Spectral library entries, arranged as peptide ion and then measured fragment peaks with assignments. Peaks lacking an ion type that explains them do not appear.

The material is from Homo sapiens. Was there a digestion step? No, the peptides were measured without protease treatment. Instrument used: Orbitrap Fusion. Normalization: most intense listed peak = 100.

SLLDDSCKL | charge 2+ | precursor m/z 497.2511
84.080 12 immonium K-NH3
132.102 5 y1+
173.128 61 a2+
201.123 27 b2+
260.195 3 y2+
314.207 4 b3+
397.191 5 y7++
565.264 13 y5+
662.280 6 y6-H2O+
680.293 25 y6+
793.377 68 y7+
862.405 7 b8+
993.495 100 parent+
Assignment confidence: 0.99

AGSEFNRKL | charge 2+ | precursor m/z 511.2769
84.081 1 immonium K-NH3
102.055 1 immonium E
120.081 1 immonium F
129.066 2 b2+
530.343 3 y4+
660.385 1 y5-NH3+
677.411 8 y5+
806.454 3 y6+
893.490 5 y7+
950.511 6 y8+
1021.545 100 parent+
Assignment confidence: 0.99

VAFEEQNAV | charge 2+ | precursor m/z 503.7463
84.044 14 immonium E-H2O
87.055 10 immonium N
118.086 33 y1+
120.080 32 immonium F
143.118 14 a2+
171.112 22 b2+
189.123 7 y2+
249.123 5 int(FE-CO)
277.118 9 int(FE)
318.182 5 b3+
447.224 7 b4+
576.268 8 b5+
704.326 10 b6+
801.342 10 b7-NH3+
818.367 42 b7+
872.381 12 b8-NH3+
889.404 100 b8+
Assignment confidence: 0.99

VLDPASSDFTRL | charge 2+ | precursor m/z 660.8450
120.080 1 immonium F
132.102 1 y1+
185.164 5 a2+
213.159 3 b2+
328.187 3 b3+
536.321 3 y4+
554.768 3 y10++
738.379 2 y6+
825.411 7 y7+
896.450 6 y8+
975.487 2 y9-H2O+
993.501 34 y9+
1108.528 13 y10+
1320.680 100 parent+
Assignment confidence: 0.99

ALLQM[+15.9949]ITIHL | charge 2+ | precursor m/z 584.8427
86.096 9 immonium L/I
110.071 5 immonium H
157.133 6 a2+
185.128 4 b2+
251.150 2 y2-H2O+
269.161 7 y2+
298.213 2 b3+
389.186 2 int(LQM[+15.9949])
436.240 2 y7++
483.293 3 y4+
596.377 3 y5+
686.387 2 b6+
743.412 7 y6+
853.463 2 y7-H2O+
854.449 2 y7-NH3+
871.474 5 y7+
984.554 16 y8+
1168.677 100 parent+
Assignment confidence: 0.99